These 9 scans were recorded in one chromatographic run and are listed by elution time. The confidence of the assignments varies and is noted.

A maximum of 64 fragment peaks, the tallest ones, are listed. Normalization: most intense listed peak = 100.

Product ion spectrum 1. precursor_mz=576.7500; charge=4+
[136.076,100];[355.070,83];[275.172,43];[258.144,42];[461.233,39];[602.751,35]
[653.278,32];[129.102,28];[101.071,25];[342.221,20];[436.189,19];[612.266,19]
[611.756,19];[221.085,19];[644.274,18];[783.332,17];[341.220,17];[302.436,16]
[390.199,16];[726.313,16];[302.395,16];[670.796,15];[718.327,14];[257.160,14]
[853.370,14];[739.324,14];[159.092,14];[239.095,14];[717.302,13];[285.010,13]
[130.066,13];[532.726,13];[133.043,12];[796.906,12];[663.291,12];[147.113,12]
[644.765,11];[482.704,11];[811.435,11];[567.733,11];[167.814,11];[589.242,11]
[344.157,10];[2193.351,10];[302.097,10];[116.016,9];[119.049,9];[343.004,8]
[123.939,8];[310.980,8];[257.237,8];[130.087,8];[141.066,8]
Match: RDNM[Oxidation]K[Carbamidomethyl]WC[Carbamidomethyl]GTTQNYDADQK
Estimated confidence: low
Runners-up: [Carbamidomethyl]-RDNM[Oxidation]KWC[Carbamidomethyl]GTTQNYDADQK (very low); RD[Carbamidomethyl]NM[Oxidation]KWC[Carbamidomethyl]GTTQNYDADQK (very low)
Too few site-determining ions to place the modification firmly.
Explained peaks (first sequence): imm. Y at 136.076, y2 at 275.172, y2-NH3 at 258.144, y4 at 461.233, b9-H2O^2+ at 602.751, b10-H2O^2+ at 653.278, y1-H2O at 129.102, imm. Q at 101.071, y11-NH3^2+ at 612.266, b9^2+ at 611.756, b12^2+ at 783.332, y3 at 390.199, b11^2+ at 726.313, b5 at 718.327, y2-H2O at 257.160, y7 at 853.370, y6 at 739.324, imm. W at 159.092, b11-H2O^2+ at 717.302, b7^2+ at 532.726, imm. C(cam) at 133.043, y1 at 147.113, y8-NH3^2+ at 482.704, int. TQN at 344.157, int. DAD at 302.097, y1-NH3 at 130.087

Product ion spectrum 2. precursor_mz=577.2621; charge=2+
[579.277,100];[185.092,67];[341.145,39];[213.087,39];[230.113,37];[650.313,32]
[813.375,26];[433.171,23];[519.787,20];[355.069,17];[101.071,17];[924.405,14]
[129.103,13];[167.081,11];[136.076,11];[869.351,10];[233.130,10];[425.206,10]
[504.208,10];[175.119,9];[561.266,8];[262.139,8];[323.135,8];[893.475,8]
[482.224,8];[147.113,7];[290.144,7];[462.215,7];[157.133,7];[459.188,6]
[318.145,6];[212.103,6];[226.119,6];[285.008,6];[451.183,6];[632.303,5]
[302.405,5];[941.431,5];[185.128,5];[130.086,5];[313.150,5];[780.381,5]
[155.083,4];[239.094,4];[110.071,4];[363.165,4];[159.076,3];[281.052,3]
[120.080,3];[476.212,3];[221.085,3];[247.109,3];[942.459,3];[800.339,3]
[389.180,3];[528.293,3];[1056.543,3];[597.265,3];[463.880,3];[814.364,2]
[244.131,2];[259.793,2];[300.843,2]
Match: [Delta:H(2)C(2)]-DAQYAPGYDK
Estimated confidence: fairly high
Runners-up: n/a
Calculated monoisotopic mass: 1152.5088 Da
Intensity explained: 70%
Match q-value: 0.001
Explained peaks: y5 at 579.277, a2 at 185.092, b3 at 341.145, b2 at 213.087, y6 at 650.313, y7 at 813.375, int. PGYD at 433.171, imm. Q at 101.071, y8-NH3 at 924.405, y1-H2O at 129.103, imm. Y at 136.076, y3 at 425.206, b4 at 504.208, y5-H2O at 561.266, y2 at 262.139, b3-H2O at 323.135, y4 at 482.224, y1 at 147.113, y5^2+ at 290.144, y8-H2O^2+ at 462.215, int. PGY at 318.145, int. APG at 226.119, y6-H2O at 632.303, y8 at 941.431, y1-NH3 at 130.086, a3 at 313.150, int. PG at 155.083, int. AQY at 363.165, a4 at 476.212, int. YAPG at 389.180, y2-H2O at 244.131

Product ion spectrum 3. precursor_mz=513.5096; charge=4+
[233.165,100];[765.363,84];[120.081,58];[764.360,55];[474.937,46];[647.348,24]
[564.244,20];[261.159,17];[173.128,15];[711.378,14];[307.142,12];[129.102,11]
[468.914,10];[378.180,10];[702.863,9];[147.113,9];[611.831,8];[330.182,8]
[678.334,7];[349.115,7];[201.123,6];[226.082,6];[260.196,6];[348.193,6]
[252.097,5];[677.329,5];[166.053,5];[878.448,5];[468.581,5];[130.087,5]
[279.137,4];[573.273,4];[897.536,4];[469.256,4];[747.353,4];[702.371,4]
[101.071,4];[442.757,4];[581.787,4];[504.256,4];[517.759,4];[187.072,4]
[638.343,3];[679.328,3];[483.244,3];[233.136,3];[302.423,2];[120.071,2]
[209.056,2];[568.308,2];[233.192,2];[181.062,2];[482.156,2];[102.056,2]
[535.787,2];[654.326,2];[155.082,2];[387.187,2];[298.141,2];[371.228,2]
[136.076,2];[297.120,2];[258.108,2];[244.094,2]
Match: ENADSLQASLRPH[Carbamidomethyl]ADELK
Estimated confidence: very low
Runners-up: n/a
Explained peaks: y11^2+ at 647.348, y12^2+ at 711.378, y1-H2O at 129.102, y12-NH3^2+ at 702.863, y1 at 147.113, y10^2+ at 611.831, b2-H2O at 226.082, y2 at 260.196, y1-NH3 at 130.087, y12-H2O^2+ at 702.371, imm. Q at 101.071, y11-H2O^2+ at 638.343, y9^2+ at 568.308, a1 at 102.056, int. ADSL at 387.187, y3-H2O at 371.228, b3-H2O at 297.120, b2 at 244.094

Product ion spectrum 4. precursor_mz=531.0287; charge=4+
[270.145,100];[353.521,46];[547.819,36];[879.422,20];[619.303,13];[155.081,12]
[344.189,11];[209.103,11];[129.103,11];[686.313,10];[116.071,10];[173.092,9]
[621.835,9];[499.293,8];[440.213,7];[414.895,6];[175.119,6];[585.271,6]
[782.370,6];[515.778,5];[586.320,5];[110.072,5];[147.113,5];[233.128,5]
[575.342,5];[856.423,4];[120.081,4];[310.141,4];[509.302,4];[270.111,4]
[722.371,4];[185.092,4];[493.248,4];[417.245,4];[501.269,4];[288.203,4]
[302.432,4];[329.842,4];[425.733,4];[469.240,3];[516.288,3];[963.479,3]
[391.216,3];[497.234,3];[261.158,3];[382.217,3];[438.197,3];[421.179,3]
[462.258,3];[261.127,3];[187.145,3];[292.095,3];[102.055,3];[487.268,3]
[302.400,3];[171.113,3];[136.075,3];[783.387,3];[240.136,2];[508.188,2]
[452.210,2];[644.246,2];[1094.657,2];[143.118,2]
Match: AHVDALRTH[Carbamidomethyl]LAPYSDELR
Estimated confidence: low
Runners-up: n/a
Explained peaks: b9^3+ at 353.521, y7 at 879.422, y5 at 619.303, b2 at 209.103, b11^2+ at 621.835, y7^2+ at 440.213, b11^3+ at 414.895, y1 at 175.119, y6 at 782.370, b10^2+ at 586.320, imm. H at 110.072, y3 at 417.245, y2 at 288.203, b10^3+ at 391.216, b7^2+ at 382.217, imm. E at 102.055, imm. Y at 136.075

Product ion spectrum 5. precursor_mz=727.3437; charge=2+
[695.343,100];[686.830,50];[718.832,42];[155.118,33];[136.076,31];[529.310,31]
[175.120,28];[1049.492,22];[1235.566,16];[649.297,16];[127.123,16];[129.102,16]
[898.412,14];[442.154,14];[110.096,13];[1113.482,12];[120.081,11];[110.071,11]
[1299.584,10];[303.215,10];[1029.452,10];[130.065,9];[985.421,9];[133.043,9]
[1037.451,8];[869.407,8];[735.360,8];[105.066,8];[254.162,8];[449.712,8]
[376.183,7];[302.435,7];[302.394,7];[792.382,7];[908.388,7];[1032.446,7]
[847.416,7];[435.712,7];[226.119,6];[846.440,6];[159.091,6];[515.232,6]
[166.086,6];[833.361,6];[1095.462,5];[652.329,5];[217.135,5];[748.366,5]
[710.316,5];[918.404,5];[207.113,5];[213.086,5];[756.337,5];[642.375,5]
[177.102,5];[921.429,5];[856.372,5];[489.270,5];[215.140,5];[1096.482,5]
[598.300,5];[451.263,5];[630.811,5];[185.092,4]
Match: [Delta:H(2)C(2)]-KWQEEM[Oxidation]ELYR
Estimated confidence: medium
Runners-up: n/a
Explained peaks: prec-CH4SO^2+ at 695.343, prec-NH3^2+ at 718.832, b1 at 155.118, imm. Y at 136.076, y1 at 175.120, y8-CH4SO at 1049.492, y9-CH4SO at 1235.566, a1 at 127.123, y8 at 1113.482, y9 at 1299.584, y7 at 985.421, y6-CH4SO at 792.382, imm. W at 159.091, y8-H2O at 1095.462, b5-NH3 at 710.316, y7-CH4SO at 921.429, y6 at 856.372, y8-NH3 at 1096.482, b4 at 598.300, y3 at 451.263

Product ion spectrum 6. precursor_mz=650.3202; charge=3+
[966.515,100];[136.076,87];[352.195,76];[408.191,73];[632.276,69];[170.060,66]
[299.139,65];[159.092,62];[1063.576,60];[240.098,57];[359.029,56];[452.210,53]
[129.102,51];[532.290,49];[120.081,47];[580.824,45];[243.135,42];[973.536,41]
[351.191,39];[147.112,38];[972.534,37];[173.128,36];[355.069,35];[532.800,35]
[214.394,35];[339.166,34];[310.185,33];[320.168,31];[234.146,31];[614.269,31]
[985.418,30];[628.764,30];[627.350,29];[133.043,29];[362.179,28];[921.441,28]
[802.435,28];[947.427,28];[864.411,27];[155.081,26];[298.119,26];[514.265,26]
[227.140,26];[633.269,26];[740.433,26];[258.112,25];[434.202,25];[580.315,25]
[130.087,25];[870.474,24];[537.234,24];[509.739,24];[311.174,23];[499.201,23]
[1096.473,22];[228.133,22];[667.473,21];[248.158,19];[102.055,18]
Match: EQVQSC[Carbamidomethyl]GPPPELLN[Ammonia-loss]GNVK
Estimated confidence: very low
Runners-up: EQVQSC[Carbamidomethyl]GPPPELLNGN[Ammonia-loss]VK (very low)
Too few site-determining ions to place the modification firmly.
Explained peaks (first sequence): y9 at 966.515, y10 at 1063.576, b2-H2O at 240.098, y1-H2O at 129.102, y10^2+ at 532.290, y11^2+ at 580.824, y1 at 147.112, b3-H2O at 339.166, y6 at 627.350, imm. C(cam) at 133.043, y5 at 514.265, y7 at 740.433, b2 at 258.112, y1-NH3 at 130.087, a1 at 102.055

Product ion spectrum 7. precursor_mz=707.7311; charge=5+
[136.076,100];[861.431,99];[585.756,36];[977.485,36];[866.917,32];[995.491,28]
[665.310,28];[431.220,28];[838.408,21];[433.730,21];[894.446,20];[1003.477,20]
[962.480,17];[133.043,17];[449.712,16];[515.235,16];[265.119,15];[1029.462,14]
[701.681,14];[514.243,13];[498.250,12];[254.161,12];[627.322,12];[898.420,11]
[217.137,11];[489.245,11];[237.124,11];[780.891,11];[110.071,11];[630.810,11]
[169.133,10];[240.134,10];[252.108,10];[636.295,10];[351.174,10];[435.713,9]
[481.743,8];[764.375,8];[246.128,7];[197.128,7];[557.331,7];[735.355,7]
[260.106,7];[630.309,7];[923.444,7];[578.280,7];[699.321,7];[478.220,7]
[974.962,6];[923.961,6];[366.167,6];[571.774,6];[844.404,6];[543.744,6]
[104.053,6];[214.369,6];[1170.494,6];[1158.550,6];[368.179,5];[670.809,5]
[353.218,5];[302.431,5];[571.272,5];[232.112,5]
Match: RPHETGGYMLEC[Carbamidomethyl]VC[Carbamidomethyl]LGNGKGEWTC[Carbamidomethyl]K[Carbamidomethyl]PIAEK
Estimated confidence: very low
Runners-up: RPHETGGYMLEC[Carbamidomethyl]VC[Carbamidomethyl]LGNGK[Carbamidomethyl]GEWTC[Carbamidomethyl]KPIAEK (very low)
Too few site-determining ions to place the modification firmly.
Explained peaks (first sequence): imm. Y at 136.076, imm. C(cam) at 133.043, b8^2+ at 449.712, b9^2+ at 515.235, b9 at 1029.462, b2 at 254.161, b8 at 898.420, y13^2+ at 780.891, imm. H at 110.071, b11^2+ at 636.295, y5 at 557.331, b7 at 735.355, b10^2+ at 571.774, imm. M at 104.053, b7^2+ at 368.179

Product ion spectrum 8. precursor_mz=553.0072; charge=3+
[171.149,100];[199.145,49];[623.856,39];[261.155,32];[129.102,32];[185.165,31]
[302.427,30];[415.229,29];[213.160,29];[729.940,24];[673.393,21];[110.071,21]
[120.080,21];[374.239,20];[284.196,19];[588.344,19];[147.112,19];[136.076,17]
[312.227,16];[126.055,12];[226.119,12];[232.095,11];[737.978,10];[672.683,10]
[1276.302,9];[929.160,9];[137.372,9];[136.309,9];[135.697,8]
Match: VVLVAVDK[Carbamidomethyl]GVFVLNK
Estimated confidence: medium
Runners-up: VVLVAVD[Carbamidomethyl]KGVFVLNK (very low)
Too few site-determining ions to place the modification firmly.
Explained peaks (first sequence): a2 at 171.149, b2 at 199.145, y11^2+ at 623.856, y2 at 261.155, y1-H2O at 129.102, int. VL-CO at 185.165, int. VL at 213.160, y13^2+ at 729.940, y12^2+ at 673.393, imm. F at 120.080, y3 at 374.239, int. LVA at 284.196, y10^2+ at 588.344, y1 at 147.112, b3 at 312.227

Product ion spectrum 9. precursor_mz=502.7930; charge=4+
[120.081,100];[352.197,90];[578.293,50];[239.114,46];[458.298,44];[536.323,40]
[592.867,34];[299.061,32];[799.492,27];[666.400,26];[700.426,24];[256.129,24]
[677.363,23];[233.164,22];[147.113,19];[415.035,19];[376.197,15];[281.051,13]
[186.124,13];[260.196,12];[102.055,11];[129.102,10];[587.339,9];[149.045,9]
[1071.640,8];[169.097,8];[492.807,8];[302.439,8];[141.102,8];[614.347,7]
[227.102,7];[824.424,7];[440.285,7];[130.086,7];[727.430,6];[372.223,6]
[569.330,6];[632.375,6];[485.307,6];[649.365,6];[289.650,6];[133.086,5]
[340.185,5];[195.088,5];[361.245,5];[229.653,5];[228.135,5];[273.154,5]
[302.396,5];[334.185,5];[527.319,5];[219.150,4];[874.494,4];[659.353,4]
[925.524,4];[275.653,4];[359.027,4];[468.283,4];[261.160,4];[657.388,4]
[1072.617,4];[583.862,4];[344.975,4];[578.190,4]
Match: THLPEVFLSK[Carbamidomethyl]VLEPTLK
Estimated confidence: fairly high
Runners-up: n/a
Calculated monoisotopic mass: 2007.1405 Da
Intensity explained: 76%
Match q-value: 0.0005
Explained peaks: imm. F at 120.081, b3 at 352.197, b5 at 578.293, b2 at 239.114, y4 at 458.298, y9^2+ at 536.323, y10^2+ at 592.867, y7 at 799.492, y11^2+ at 666.400, y6 at 700.426, b6 at 677.363, int. FL-CO at 233.164, y1 at 147.113, y2 at 260.196, imm. E at 102.055, y1-H2O at 129.102, y5 at 587.339, y9 at 1071.640, y8^2+ at 492.807, int. PE at 227.102, b7 at 824.424, y4-H2O at 440.285, y1-NH3 at 130.086, int. SK[Carbamidomethyl]V at 372.223, y5-H2O at 569.330, int. LSK[Carbamidomethyl]V at 485.307, a6 at 649.365, b5^2+ at 289.650, int. LPE at 340.185, y3 at 361.245, y4^2+ at 229.653, int. SK[Carbamidomethyl] at 273.154, b3-H2O at 334.185, y9-H2O^2+ at 527.319, b6-H2O at 659.353, int. FL at 261.160, y11-H2O^2+ at 657.388, y10-H2O^2+ at 583.862

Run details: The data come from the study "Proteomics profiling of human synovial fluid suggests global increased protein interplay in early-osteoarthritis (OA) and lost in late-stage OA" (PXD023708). Origin (species): Homo sapiens. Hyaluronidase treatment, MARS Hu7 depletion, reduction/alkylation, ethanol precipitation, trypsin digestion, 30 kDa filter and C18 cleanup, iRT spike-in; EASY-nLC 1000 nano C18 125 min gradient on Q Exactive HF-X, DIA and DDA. Peptides were generated by digestion with trypsin. The mass spectrometer used was Q Exactive HF-X, with HCD as the fragmentation method.